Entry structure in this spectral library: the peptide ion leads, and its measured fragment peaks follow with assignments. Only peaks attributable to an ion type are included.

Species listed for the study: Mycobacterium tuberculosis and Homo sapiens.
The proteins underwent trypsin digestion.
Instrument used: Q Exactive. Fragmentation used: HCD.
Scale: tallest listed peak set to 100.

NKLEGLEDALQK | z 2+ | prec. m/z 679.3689
x: 101.071; int: 14.2; ion: imm(Q),
x: 102.055; int: 4.5; ion: imm(E),
x: 129.102; int: 100.0; ion: y(1)-H2O,
x: 130.086; int: 12.6; ion: y(1)-NH3,
x: 143.117; int: 3.6; ion: int(GL-CO),
x: 147.112; int: 16.6; ion: y(1),
x: 171.112; int: 4.4; ion: int(GL),
x: 185.128; int: 3.2; ion: int(AL),
x: 225.133; int: 3.5; ion: b(2)-H2O,
x: 226.117; int: 48.2; ion: b(2)-NH3,
x: 243.145; int: 42.1; ion: b(2),
x: 245.077; int: 4.6; ion: int(ED),
x: 257.159; int: 17.9; ion: y(2)-H2O,
x: 258.143; int: 27.3; ion: y(2)-NH3,
x: 275.169; int: 18.4; ion: y(2),
x: 338.216; int: 17.7; ion: b(3)-H2O,
x: 339.200; int: 12.4; ion: b(3)-NH3,
x: 356.228; int: 28.1; ion: b(3),
x: 388.253; int: 11.6; ion: y(3),
x: 459.289; int: 18.1; ion: y(4),
x: 485.271; int: 11.5; ion: b(4),
x: 574.309; int: 10.2; ion: y(5),
x: 670.852; int: 4.5; ion: precursor-NH3^2+,
x: 873.460; int: 27.9; ion: y(8),
x: 970.481; int: 4.3; ion: b(9),
x: 984.487; int: 6.7; ion: y(9)-H2O,
x: 1002.512; int: 35.2; ion: y(9),
x: 1115.589; int: 40.2; ion: y(10)
Confidence: confident

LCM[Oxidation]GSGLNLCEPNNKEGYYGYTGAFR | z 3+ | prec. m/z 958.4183
x: 120.080; int: 46.1; ion: imm(F),
x: 136.075; int: 78.2; ion: imm(Y),
x: 158.091; int: 5.7; ion: y(1)-NH3,
x: 175.118; int: 49.1; ion: y(1),
x: 200.138; int: 11.6; ion: int(LN-CO),
x: 205.063; int: 15.0; ion: int(M[Oxidation]G),
x: 212.102; int: 13.2; ion: int(PN),
x: 228.134; int: 14.1; ion: int(LN),
x: 240.133; int: 6.5; ion: int(KE-H2O),
x: 243.145; int: 5.9; ion: int(NK),
x: 258.143; int: 11.5; ion: int(KE),
x: 305.160; int: 12.3; ion: y(2)-NH3,
x: 322.186; int: 6.4; ion: y(2),
x: 326.145; int: 6.5; ion: int(PNN),
x: 450.246; int: 26.2; ion: y(4),
x: 454.236; int: 11.7; ion: int(PNNK),
x: 551.293; int: 36.8; ion: y(5),
x: 583.281; int: 6.8; ion: int(PNNKE),
x: 706.332; int: 5.7; ion: y(12)^2+,
x: 706.832; int: 6.2; ion: y(12)^2+ 13C,
x: 714.349; int: 19.2; ion: y(6),
x: 763.348; int: 6.3; ion: y(13)^2+,
x: 771.375; int: 94.0; ion: y(7),
x: 860.382; int: 19.8; ion: b(16)^2+,
x: 868.901; int: 52.3; ion: y(15)^2+,
x: 917.418; int: 5.9; ion: y(8)-NH3,
x: 924.420; int: 15.9; ion: y(16)-H2O^2+,
x: 934.438; int: 89.0; ion: y(8),
x: 1097.508; int: 21.6; ion: y(9),
x: 1098.487; int: 18.0; ion: y(19)^2+,
x: 1154.522; int: 100.0; ion: y(10),
x: 1283.564; int: 49.8; ion: y(11)
Confidence: probable

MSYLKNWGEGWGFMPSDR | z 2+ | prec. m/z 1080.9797
x: 136.075; int: 100.0; ion: imm(Y),
x: 175.118; int: 49.3; ion: y(1),
x: 219.079; int: 26.6; ion: b(2),
x: 242.184; int: 15.8; ion: int(LK),
x: 251.101; int: 7.2; ion: int(SY),
x: 364.130; int: 83.0; ion: b(3)-H2O,
x: 382.141; int: 45.8; ion: b(3),
x: 457.204; int: 10.0; ion: y(4)-NH3,
x: 474.230; int: 66.3; ion: y(4),
x: 605.268; int: 12.2; ion: y(5),
x: 719.355; int: 9.6; ion: b(6)-H2O,
x: 809.354; int: 33.7; ion: y(7),
x: 833.866; int: 14.3; ion: y(14)^2+,
x: 1052.457; int: 41.7; ion: y(9),
x: 1072.464; int: 8.4; ion: precursor-NH3^2+,
x: 1238.522; int: 56.7; ion: y(11),
x: 1424.598; int: 50.2; ion: y(12),
x: 1538.644; int: 53.4; ion: y(13)
Confidence: confident